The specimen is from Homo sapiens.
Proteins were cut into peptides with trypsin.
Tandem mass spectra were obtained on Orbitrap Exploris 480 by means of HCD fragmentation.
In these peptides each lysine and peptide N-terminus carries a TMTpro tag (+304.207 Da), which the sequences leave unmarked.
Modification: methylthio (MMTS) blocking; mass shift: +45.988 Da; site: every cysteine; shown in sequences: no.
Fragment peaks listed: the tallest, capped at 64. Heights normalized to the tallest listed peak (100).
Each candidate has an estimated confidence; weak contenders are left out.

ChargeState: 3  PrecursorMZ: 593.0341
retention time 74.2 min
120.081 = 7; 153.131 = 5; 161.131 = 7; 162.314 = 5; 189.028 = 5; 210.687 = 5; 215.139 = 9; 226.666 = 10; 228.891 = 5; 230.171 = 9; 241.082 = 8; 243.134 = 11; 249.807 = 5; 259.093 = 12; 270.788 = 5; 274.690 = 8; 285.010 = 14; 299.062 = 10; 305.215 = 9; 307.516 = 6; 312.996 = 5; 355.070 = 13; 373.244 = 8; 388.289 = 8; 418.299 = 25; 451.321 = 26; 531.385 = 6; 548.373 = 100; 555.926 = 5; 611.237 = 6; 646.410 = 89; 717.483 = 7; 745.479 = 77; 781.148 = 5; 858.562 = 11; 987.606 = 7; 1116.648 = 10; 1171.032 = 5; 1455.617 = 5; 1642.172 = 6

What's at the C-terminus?
Lysine, written K.

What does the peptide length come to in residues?
10 residues.

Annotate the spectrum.
451.321 is y1; 548.373 is y2; 274.690 is y2²⁺; 418.299 is b1; 531.385 is b2; 646.410 is b3; 745.479 is b4; 858.562 is b5; 987.606 is b6; 1116.648 is b7; 717.483 is a4; 215.139 is internal LE-CO; 241.082 is internal EE-H2O; 243.134 is internal LE; 259.093 is internal EE; 305.215 is cleaved tag

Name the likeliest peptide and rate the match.
ILDVLEEIPK (very strong, 99%)

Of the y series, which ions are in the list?
y1 and y2.